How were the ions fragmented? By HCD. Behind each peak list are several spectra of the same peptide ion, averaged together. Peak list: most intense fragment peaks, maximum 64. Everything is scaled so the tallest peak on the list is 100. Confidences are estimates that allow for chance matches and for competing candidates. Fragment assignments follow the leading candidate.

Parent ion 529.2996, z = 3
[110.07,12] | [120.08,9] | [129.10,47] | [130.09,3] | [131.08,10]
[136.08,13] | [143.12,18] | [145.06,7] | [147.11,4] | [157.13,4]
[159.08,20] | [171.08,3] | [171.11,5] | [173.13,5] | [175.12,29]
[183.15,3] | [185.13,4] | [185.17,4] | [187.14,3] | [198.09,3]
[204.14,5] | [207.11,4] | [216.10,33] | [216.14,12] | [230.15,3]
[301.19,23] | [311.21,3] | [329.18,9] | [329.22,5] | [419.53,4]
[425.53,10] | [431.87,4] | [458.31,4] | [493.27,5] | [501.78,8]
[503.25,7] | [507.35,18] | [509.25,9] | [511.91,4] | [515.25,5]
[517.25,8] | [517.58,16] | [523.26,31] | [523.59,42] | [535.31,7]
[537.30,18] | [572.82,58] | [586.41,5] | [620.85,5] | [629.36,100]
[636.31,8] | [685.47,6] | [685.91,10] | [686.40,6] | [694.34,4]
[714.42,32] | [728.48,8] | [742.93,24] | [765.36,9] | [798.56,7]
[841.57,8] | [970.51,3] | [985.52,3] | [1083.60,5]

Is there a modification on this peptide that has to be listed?
No, there is none to report.

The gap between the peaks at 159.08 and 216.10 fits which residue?
Gap 57.02: glycine (G), residue mass 57.02.

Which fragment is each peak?
131.08: a2
143.12: internal GI-CO
157.13: internal LA-CO
159.08: b2
171.11: internal GI
175.12: y1
185.13: internal LA
198.09: b3-H2O
216.10: b3
301.19: a4
329.18: b4
493.27: y8-NH3++
501.78: y8++
535.31: y4
537.30: y9++
572.82: y10++
620.85: y11-NH3++
629.36: y11++
685.91: y12++
686.40: y12++ 13C
714.42: y13++
742.93: y14++

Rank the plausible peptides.
TGGILAAPVRDTMKR, secure

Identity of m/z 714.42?
m/z 714.42 is y13++: the last 13 residues (GILAAPVRDTMKR), charge 2+.

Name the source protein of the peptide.
2-C-methyl-D-erythritol 4-phosphate cytidylyltransferase (ispD, Q46893), residues 129 to 143.